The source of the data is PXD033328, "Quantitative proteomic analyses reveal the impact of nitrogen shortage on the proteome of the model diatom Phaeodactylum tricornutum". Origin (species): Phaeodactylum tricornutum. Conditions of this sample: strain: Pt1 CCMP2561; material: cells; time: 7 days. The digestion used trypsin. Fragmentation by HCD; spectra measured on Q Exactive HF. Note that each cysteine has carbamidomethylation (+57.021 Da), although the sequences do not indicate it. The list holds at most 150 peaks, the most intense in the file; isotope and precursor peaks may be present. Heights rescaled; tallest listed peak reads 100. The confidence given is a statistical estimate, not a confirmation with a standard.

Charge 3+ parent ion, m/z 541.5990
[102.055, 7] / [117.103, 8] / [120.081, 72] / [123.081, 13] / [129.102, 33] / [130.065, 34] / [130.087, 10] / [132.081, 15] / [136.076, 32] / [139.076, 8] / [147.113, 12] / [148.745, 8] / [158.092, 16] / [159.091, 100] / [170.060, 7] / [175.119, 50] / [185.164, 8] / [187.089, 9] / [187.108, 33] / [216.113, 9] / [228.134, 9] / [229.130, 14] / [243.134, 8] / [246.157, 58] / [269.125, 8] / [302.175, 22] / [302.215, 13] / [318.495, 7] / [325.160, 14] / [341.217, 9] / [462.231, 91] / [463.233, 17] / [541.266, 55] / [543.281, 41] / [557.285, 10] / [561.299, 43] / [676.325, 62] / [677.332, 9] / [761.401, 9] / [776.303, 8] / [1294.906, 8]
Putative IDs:
* KLADEFGWDVSEAR (90%)
Modifications: none
Elemental formula: C72H107N19O24
Theoretical neutral mass: 1621.7736 Da
Matched intensity: 57%
Taxon: Phaeodactylum tricornutum
Residues the ladder does not order: K1-W8, S11-E12
Labelled peaks: 102.055 imm E, 120.081 imm F, 158.092 y1-NH3, 159.091 imm W, 175.119 y1, 187.108 int. VS, 229.130 y2-NH3, 246.157 y2, 462.231 y4, 463.233 y4 M+1, 561.299 y5, 676.325 y6, 677.332 y6 M+1